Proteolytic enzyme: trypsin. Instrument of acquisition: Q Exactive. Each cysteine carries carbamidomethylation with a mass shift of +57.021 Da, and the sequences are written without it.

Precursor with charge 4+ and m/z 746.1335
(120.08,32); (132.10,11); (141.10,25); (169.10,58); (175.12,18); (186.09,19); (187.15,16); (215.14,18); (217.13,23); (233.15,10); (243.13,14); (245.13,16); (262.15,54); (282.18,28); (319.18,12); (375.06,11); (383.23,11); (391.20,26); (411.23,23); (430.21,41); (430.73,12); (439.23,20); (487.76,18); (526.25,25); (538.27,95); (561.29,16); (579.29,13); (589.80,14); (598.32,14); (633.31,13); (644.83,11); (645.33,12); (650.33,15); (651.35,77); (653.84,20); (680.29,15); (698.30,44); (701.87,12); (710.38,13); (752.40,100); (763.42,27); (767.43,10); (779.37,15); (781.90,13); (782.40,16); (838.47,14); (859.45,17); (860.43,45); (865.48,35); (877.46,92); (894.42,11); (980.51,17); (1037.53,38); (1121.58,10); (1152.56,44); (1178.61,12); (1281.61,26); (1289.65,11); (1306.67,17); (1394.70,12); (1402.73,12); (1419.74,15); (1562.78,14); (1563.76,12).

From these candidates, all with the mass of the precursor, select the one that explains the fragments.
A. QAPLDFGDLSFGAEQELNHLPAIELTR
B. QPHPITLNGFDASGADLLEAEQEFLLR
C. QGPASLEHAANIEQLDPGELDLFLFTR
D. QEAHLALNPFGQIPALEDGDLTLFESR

D fits best. b and y ions that find a matching peak: 2 for A, 1 for B, 2 for C and 28 for D.

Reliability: 99%
Identified fragments: [(175.12, "y1"), (262.15, "y2"), (391.20, "y3"), (538.27, "y4"), (651.35, "y5"), (752.40, "y6"), (865.48, "y7"), (980.51, "y8"), (1037.53, "y9"), (1152.56, "y10"), (1281.61, "y11"), (1394.70, "y12"), (1562.78, "y14"), (781.90, "y14(2+)"), (579.29, "b5"), (650.33, "b6"), (763.42, "b7"), (877.46, "b8"), (439.23, "b8(2+)"), (487.76, "b9(2+)"), (1121.58, "b10"), (561.29, "b10(2+)"), (1178.61, "b11"), (589.80, "b11(2+)"), (1306.67, "b12"), (653.84, "b12(2+)"), (1419.74, "b13"), (710.38, "b13(2+)"), (245.13, "y2-NH3"), (633.31, "b6-NH3"), (859.45, "b8-H2O"), (860.43, "b8-NH3"), (1289.65, "b12-NH3"), (644.83, "b12-H2O(2+)"), (1402.73, "b13-NH3"), (701.87, "b13-NH3(2+)"), (141.10, "int(PA-CO)"), (169.10, "int(PA)"), (186.09, "int(GQ)"), (187.15, "int(LT-CO)"), (215.14, "int(LT)"), (243.13, "int(LE)"), (282.18, "int(IPA)"), (411.23, "int(PALE)"), (430.21, "int(PFGQ)"), (526.25, "int(PALED)"), (120.08, "F immonium"), (645.33, "b12-H2O(2+) M+1"), (782.40, "y14(2+) M+1")]